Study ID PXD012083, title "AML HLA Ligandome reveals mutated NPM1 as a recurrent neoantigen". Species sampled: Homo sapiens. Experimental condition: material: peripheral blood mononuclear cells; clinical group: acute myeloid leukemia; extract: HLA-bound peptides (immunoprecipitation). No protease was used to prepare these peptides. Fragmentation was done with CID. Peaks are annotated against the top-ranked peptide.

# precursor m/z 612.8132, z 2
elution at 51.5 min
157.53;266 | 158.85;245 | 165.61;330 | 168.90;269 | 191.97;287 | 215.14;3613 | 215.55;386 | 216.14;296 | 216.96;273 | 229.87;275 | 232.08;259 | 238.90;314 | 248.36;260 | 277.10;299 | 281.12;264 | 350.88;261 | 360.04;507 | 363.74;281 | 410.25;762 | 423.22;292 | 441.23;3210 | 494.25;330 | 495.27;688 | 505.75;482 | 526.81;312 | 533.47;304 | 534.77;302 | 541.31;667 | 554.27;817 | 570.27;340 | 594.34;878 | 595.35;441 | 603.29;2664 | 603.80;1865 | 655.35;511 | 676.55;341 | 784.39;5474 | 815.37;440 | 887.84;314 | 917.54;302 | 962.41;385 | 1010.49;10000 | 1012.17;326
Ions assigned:
215.14,y(2)
441.23,y(4)
570.27,y(5)
815.37,y(8)
410.25,b(4)
655.35,b(7)
784.39,b(8)
1010.49,b(10)
505.75,b(10)(2+)
554.27,b(11)(2+)
423.22,y(4)-H2O
603.80,p-H2O(2+)
Proposed sequence: RGPVSGTEPEPV
Est. probability: 90%
Other candidates: none in contention
Elemental formula: C52H85N15O19
Precursor error: -2.3 ppm
Intensity explained: 68%
Bond coverage: 5 of 11
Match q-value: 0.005
Species: Homo sapiens
Observed mass: 1223.612 Da